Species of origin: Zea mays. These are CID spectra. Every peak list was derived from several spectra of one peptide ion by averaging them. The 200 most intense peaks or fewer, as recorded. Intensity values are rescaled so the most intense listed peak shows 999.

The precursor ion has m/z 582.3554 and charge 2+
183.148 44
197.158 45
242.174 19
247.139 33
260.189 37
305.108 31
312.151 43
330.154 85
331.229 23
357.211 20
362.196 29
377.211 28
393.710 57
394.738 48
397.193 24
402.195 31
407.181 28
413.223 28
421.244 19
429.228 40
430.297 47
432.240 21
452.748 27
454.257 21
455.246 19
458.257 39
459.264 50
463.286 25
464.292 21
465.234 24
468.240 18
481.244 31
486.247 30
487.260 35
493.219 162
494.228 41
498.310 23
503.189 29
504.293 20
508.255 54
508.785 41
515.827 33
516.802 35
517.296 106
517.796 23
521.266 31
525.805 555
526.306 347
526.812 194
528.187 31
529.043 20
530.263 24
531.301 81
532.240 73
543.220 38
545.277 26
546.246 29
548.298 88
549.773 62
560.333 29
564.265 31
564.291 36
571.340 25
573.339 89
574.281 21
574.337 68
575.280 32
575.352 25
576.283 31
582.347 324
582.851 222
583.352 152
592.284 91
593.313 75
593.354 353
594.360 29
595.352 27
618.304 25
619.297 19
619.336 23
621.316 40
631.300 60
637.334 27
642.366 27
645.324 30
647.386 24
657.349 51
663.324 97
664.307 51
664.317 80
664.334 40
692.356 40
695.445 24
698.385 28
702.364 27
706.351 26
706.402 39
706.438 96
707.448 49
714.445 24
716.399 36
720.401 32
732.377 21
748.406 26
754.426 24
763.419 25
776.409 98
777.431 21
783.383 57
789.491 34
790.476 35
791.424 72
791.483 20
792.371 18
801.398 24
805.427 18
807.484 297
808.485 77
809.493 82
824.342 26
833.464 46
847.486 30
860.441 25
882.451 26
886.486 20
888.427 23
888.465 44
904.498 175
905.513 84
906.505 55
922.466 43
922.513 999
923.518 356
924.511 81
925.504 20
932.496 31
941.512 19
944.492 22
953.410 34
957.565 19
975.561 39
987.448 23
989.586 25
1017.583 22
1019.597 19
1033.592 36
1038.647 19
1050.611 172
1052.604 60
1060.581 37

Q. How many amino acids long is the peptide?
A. Peptide length = 10 residues.

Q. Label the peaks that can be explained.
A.
| m/z | ion |
|---|---|
| 260.189 | y2 |
| 331.229 | y3 |
| 430.297 | y4 |
| 593.354 | y5 |
| 706.438 | y6 |
| 807.484 | y7 |
| 922.513 | y8 |
| 1050.611 | y9 |
| 525.805 | y9++ |
| 357.211 | b3 |
| 458.257 | b4 |
| 571.340 | b5 |
| 833.464 | b7 |
| 904.498 | b8 |
| 452.748 | b8++ |
| 1017.583 | b9 |
| 789.491 | y7-H2O |
| 790.476 | y7-NH3 |
| 1033.592 | y9-NH3 |
| 516.802 | y9-H2O++ |
| 517.296 | y9-NH3++ |
| 716.399 | b6-H2O |
| 886.486 | b8-H2O |
| 989.586 | a9 |
| 573.339 | parent-H2O++ |
| 582.347 | parent++ |
| 493.219 | internal-DTLY |
| 494.228 | internal-DTLY iso1 |
| 517.796 | y9-NH3++ iso1 |
| 526.306 | y9++ iso1 |
| 526.812 | y9++ iso2 |
| 582.851 | parent++ iso1 |
| 583.352 | parent++ iso2 |
| 594.360 | y5 iso1 |
| 707.448 | y6 iso1 |
| 791.483 | y7-NH3 iso1 |
| 808.485 | y7 iso1 |
| 905.513 | b8 iso1 |
| 906.505 | b8 iso2 |
| 923.518 | y8 iso1 |
| 924.511 | y8 iso2 |
| 925.504 | y8 iso3 |

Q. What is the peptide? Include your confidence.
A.
  IKDTLYVAIK	high, 99%

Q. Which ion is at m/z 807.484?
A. m/z 807.484 is labelled y7, which refers to the last 7 residues (TLYVAIK), charge 1+.